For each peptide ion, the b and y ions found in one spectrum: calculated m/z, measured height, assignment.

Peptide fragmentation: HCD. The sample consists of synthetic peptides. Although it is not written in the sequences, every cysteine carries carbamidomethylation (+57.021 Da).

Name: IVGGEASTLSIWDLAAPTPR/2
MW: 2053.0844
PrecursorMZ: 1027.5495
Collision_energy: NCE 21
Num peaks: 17
175.12 176 y(1)
272.17 215 y(2)
456.25 146 b(5)
470.27 999 y(4)
527.28 111 b(6)
541.31 921 y(5)
612.35 251 y(6)
715.36 129 b(8)
828.45 215 b(9)
840.46 278 y(8)
921.47 201 y(18)^2+
1026.54 697 y(9)
1226.65 640 y(11)
1339.74 191 y(12)
1440.78 216 y(13)
1513.79 163 b(15)
1527.82 177 y(14)

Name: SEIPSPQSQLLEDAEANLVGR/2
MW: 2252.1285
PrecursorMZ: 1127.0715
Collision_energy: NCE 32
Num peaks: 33
175.12 85 y(1)
217.08 552 b(2)
232.14 378 y(2)
330.17 187 b(3)
331.21 159 y(3)
427.22 44 b(4)
444.29 126 y(4)
514.25 48 b(5)
537.26 41 y(10)^2+
558.34 144 y(5)
629.37 249 y(6)
650.35 26 y(12)^2+
739.36 70 b(7)
758.42 163 y(7)
821.92 14 y(15)^2+
826.39 23 b(8)
829.45 430 y(8)
870.45 999 y(16)^2+
913.97 53 y(17)^2+
944.48 413 y(9)
962.49 619 y(18)^2+
1019.03 140 y(19)^2+
1067.54 45 b(10)
1073.52 595 y(10)
1180.62 22 b(11)
1186.61 639 y(11)
1299.69 419 y(12)
1427.75 162 y(13)
1514.78 363 y(14)
1642.84 43 y(15)
1739.89 203 y(16)
1826.92 62 y(17)
1923.98 130 y(18)

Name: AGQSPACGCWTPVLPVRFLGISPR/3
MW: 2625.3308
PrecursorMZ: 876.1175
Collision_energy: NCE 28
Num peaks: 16
175.12 50 y(1)
257.12 110 b(3)
344.16 200 b(4)
571.35 109 y(10)^2+
627.89 50 y(11)^2+
672.28 40 b(7)
725.95 325 y(13)^2+
776.47 158 y(14)^2+
869.51 149 y(15)^2+
949.53 122 y(16)^2+
978.04 338 y(17)^2+
1049.52 59 b(19)^2+
1058.05 195 y(18)^2+
1093.57 135 y(19)^2+
1142.10 999 y(20)^2+
1185.61 200 y(21)^2+

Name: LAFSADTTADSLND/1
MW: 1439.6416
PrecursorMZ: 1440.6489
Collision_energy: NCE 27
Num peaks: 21
248.09 62 y(2)
332.20 63 b(3)
361.17 45 y(3)
419.23 54 b(4)
448.20 39 y(4)
490.27 174 b(5)
605.29 278 b(6)
634.27 128 y(6)
706.34 368 b(7)
735.32 263 y(7)
807.39 421 b(8)
836.36 273 y(8)
878.43 414 b(9)
951.39 134 y(9)
993.45 999 b(10)
1022.43 83 y(10)
1080.48 605 b(11)
1109.46 115 y(11)
1193.57 396 b(12)
1256.53 180 y(12)
1307.61 256 b(13)

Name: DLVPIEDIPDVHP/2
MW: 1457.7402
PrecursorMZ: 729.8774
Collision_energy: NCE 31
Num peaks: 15
116.07 104 y(1)
229.12 999 b(2)
253.13 160 y(2)
328.19 120 b(3)
352.20 231 y(3)
467.22 56 y(4)
517.76 78 y(9)^2+
564.28 584 y(5)
566.29 868 y(10)^2+
615.82 66 y(11)^2+
677.36 182 y(6)
792.39 159 y(7)
921.43 450 y(8)
1034.52 154 y(9)
1131.57 626 y(10)

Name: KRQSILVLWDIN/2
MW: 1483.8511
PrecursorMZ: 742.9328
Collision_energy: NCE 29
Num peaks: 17
133.06 143 y(1)
246.14 144 y(2)
413.26 70 b(3)
413.27 70 b(7)^2+
469.81 164 b(8)^2+
500.29 35 b(4)
547.25 63 y(4)
562.85 130 b(9)^2+
613.38 62 b(5)
620.36 999 b(10)^2+
660.34 52 y(5)
676.91 268 b(11)^2+
726.46 122 b(6)
825.53 307 b(7)
938.61 260 b(8)
1124.69 93 b(9)
1239.72 195 b(10)

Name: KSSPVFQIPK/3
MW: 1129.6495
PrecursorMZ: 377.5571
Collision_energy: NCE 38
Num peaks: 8
147.11 520 y(1)
216.13 70 b(2)
244.17 999 y(2)
303.17 276 b(3)
357.25 99 y(3)
400.22 106 b(4)
485.31 58 y(4)
632.38 42 y(5)

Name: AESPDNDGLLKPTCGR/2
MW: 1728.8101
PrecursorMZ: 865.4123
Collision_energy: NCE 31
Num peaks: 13
175.12 95 y(1)
201.09 53 b(2)
288.12 34 b(3)
590.27 999 y(5)
615.82 146 y(11)^2+
718.37 317 y(6)
721.86 472 y(13)^2+
765.37 383 y(14)^2+
831.45 263 y(7)
899.37 42 b(9)
944.53 39 y(8)
1001.56 245 y(9)
1116.58 46 y(10)

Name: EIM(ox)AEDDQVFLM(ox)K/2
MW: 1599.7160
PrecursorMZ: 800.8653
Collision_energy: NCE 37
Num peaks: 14
147.11 247 y(1)
243.13 299 b(2)
294.15 999 y(2)
390.17 214 b(3)
407.23 599 y(3)
461.21 19 b(4)
554.30 663 y(4)
653.37 153 y(5)
781.43 62 y(6)
896.45 81 y(7)
1011.48 125 y(8)
1047.43 13 b(9)
1140.52 99 y(9)
1211.56 81 y(10)

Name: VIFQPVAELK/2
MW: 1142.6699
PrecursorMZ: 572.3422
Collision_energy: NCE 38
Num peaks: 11
147.11 440 y(1)
213.16 570 b(2)
260.20 184 y(2)
328.70 65 y(6)^2+
360.23 57 b(3)
389.24 93 y(3)
460.28 235 y(4)
656.40 999 y(6)
784.46 61 y(7)
931.52 296 y(8)
1044.61 80 y(9)

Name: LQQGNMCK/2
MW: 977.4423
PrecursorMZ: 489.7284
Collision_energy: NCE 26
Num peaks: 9
147.11 116 y(1)
242.15 573 b(2)
307.14 50 y(2)
370.21 36 b(3)
433.19 164 y(7)^2+
438.18 36 y(3)
609.25 288 y(5)
737.31 999 y(6)
865.37 136 y(7)

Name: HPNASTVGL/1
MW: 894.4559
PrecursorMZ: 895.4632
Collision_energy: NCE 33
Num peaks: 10
235.12 999 b(2)
288.19 50 y(3)
349.16 85 b(3)
420.20 112 b(4)
507.23 74 b(5)
608.28 81 b(6)
661.35 122 y(7)
707.35 107 b(7)
758.40 244 y(8)
764.37 98 b(8)

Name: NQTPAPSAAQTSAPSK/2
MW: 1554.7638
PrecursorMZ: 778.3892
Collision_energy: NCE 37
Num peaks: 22
147.11 39 y(1)
234.14 56 y(2)
243.11 999 b(2)
331.20 384 y(3)
344.16 281 b(3)
402.23 85 y(4)
441.21 29 b(4)
489.27 100 y(5)
522.77 184 y(11)^2+
558.29 20 y(12)^2+
590.31 168 y(6)
657.34 12 y(14)^2+
696.33 130 b(7)
718.37 91 y(7)
767.37 19 b(8)
789.41 126 y(8)
860.45 92 y(9)
947.48 98 y(10)
1044.53 507 y(11)
1115.57 89 y(12)
1212.62 476 y(13)
1313.67 55 y(14)